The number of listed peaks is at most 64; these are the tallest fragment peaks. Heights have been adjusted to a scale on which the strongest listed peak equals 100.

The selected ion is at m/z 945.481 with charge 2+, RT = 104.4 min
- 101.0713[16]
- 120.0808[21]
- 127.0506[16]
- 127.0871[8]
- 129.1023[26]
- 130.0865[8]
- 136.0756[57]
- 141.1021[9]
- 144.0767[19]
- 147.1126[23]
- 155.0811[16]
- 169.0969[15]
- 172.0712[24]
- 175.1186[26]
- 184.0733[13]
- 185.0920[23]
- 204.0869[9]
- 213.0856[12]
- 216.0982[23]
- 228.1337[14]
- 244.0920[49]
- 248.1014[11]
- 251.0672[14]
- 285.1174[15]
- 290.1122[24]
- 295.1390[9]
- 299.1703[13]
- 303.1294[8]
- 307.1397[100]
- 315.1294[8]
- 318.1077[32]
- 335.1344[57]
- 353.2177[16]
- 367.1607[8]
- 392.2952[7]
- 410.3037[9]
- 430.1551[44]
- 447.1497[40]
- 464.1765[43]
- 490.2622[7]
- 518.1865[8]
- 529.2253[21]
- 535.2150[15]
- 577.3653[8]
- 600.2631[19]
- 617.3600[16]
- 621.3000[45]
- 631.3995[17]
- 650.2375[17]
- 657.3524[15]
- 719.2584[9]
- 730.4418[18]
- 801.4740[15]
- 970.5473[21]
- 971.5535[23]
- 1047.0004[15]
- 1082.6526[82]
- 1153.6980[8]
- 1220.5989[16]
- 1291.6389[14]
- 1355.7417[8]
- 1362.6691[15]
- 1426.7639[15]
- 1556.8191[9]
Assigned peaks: 147.11 (y1 +K), 617.36 (y6), 730.44 (y7 +L), 801.47 (y8 +A), 1082.65 (y11 +PAL), 1153.70 (y12 +A), 1355.74 (y14 +DS), 1426.76 (y15 +A), 172.07 (b1 +(+57.02)-N), 335.13 (b2 +Y), 464.18 (b3 +E), 535.22 (b4 +A), 650.24 (b5 +D), 129.10 (y1-H2O), 130.09 (y1-NH3), 318.11 (b2-NH3), 447.15 (b3-NH3), 518.19 (b4-NH3), 719.26 (b6-H2O), 144.08 (a1), 307.14 (a2), 141.10 (internal AP-CO), 169.10 (internal AP), 228.13 (internal LN), 299.17 (internal ALN), 353.22 (internal APAL), 136.08 (immonium Y)
Best hit: (+57.02)-NYEADSAPALALNATIAK
Confidence in the match: 0.75

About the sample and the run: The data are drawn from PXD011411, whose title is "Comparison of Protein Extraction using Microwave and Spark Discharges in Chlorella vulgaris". Source organism: Chlorella vulgaris. Experimental condition: material: whole cells; treatment: spark discharge; extract: pellet; time: directly processed. The protease used was trypsin. The fragmentation method was HCD, and the measurements were made on Q Exactive.